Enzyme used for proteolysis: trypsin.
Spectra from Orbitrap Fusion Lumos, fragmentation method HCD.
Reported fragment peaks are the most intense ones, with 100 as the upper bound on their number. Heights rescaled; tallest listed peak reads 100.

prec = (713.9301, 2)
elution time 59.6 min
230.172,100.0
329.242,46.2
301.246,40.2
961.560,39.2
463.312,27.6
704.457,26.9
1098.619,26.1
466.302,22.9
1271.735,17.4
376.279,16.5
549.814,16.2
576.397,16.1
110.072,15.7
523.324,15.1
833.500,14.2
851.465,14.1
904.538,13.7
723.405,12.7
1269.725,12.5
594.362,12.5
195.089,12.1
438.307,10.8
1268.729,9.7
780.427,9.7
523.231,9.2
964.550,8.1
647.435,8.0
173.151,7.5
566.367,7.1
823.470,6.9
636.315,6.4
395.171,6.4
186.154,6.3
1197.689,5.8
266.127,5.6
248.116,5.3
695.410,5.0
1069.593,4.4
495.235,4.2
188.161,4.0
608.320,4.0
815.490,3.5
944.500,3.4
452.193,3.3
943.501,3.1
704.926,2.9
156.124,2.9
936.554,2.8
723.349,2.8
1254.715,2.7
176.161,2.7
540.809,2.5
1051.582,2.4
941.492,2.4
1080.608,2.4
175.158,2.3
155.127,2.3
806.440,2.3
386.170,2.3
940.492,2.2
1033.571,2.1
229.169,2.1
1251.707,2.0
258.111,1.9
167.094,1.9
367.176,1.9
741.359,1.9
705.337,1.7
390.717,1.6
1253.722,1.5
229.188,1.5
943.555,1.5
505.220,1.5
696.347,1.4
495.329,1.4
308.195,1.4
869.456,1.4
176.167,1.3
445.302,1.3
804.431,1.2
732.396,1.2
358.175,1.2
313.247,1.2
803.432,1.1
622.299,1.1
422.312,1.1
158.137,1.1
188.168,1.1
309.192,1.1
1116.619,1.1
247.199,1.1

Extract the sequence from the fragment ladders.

The precursor m/z of 713.9301 at charge 2+ translates to a neutral mass of 1425.846 Da.

y ions: C-terminus first, starting mass water plus a proton (19.018):
y1 376.279: +357.261 = K(+229.16)
y2 463.312: +87.033 = S
y3 576.397: +113.085 = L/I
y4 647.435: +71.038 = A
y5 704.457: +57.022 = G
y6 833.500: +129.043 = E
y7 904.538: +71.038 = A
y8 961.560: +57.022 = G
y9 1098.619: +137.059 = H
MH+ - last y ion: 328.23 = V with the terminal +229.16

b series | from N-terminus | start H+ (1.007):
b1 329.242: +328.235 = V with the terminal +229.16
b2 466.302: +137.060 = H
b3 523.324: +57.022 = G
b4 594.362: +71.038 = A
b5 723.405: +129.043 = E
b6 780.427: +57.022 = G
b7 851.465: +71.038 = A
b8 964.550: +113.085 = L/I
b9 1051.582: +87.032 = S
Taking water and the last b ion from MH+ leaves 357.26 = K(+229.16)

Match = [+229.1629]-VHGAEGALSK[+229.1629], mass (calc.) = 1425.835 Da. Caveat: nothing in these steps tells L from I.

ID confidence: high
Peak labels:
- y1+, 376.279
- y2+, 463.312
- y3+, 576.397
- y4+, 647.435
- y5+, 704.457
- y6+, 833.500
- y7+, 904.538
- y8+, 961.560
- y9+, 1098.619
- y9++, 549.814
- b1+, 329.242
- b2+, 466.302
- b3+, 523.324
- b4+, 594.362
- b5+, 723.405
- b6+, 780.427
- b6++, 390.717
- b7+, 851.465
- b8+, 964.550
- b9+, 1051.582
- y2-H2O+, 445.302
- y6-H2O+, 815.490
- y8-H2O+, 943.555
- y9-H2O+, 1080.608
- y9-H2O++, 540.809
- b9-H2O+, 1033.571
- a1+, 301.246
- a2+, 438.307
- a3+, 495.329
- a4+, 566.367
- a5+, 695.410
- a7+, 823.470
- a8+, 936.554
- prec-H2O++, 704.926
- HG-CO internal, 167.094
- HG internal, 195.089
- GAE internal, 258.111
- HGA internal, 266.127
- HGAE internal, 395.171
- Imm-H, 110.072
- intact tag, 230.172